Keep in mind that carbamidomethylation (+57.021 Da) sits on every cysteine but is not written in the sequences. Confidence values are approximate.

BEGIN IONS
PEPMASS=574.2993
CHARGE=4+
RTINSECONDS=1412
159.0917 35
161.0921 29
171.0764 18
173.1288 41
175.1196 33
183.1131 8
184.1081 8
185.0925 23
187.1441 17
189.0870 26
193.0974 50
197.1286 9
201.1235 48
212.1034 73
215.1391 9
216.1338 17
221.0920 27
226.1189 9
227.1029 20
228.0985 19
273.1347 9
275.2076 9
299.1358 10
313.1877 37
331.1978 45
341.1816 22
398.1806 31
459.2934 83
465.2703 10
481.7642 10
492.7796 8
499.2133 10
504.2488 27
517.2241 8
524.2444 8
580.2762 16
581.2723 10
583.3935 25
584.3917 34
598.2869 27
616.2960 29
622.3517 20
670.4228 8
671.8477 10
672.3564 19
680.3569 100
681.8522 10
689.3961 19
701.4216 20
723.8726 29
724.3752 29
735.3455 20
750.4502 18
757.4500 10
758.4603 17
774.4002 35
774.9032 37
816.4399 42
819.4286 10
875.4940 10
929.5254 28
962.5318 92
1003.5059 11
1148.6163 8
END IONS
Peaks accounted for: 275.2076 -> y2; 459.2934 -> y4; 622.3517 -> y5; 750.4502 -> y6; 962.5318 -> y8; 481.7642 -> y8^2+; 1148.6163 -> y9; 680.3569 -> y11^2+; 723.8726 -> y12^2+; 774.4002 -> y13^2+; 201.1235 -> b2; 671.8477 -> y11-17^2+; 183.1131 -> b2-18; 616.2960 -> b7-18; 173.1288 -> a2; 299.1358 -> internal-SPN; 313.1877 -> internal-PSK; 341.1816 -> internal-PDK; 398.1806 -> internal-PNW; 504.2488 -> internal-PDKY; 159.0917 -> immonium W; 724.3752 -> y12^2+ M+1; 774.9032 -> y13^2+ M+1
Rank 1: VTSTSGTITSPNWPDKYPSKK
Match confidence: 99%
Mods: none
Chemical formula: C102H160N26O34
Theoretical neutral mass: 2293.1590 Da
Precursor error: +3.9 ppm
Matched intensity: 48%
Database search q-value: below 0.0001
Species: Mus musculus
Neutral mass: 2293.168 Da

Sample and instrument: The sample material stems from Mus musculus. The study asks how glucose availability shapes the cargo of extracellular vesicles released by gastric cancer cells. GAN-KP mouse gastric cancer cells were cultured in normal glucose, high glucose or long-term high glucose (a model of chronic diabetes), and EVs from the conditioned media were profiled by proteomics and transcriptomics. The sample: strain: GAN-KP gastric cancer cells; material: extracellular vesicles from conditioned medium. The digest was prepared with trypsin. The experiment used Q Exactive as its mass spectrometer.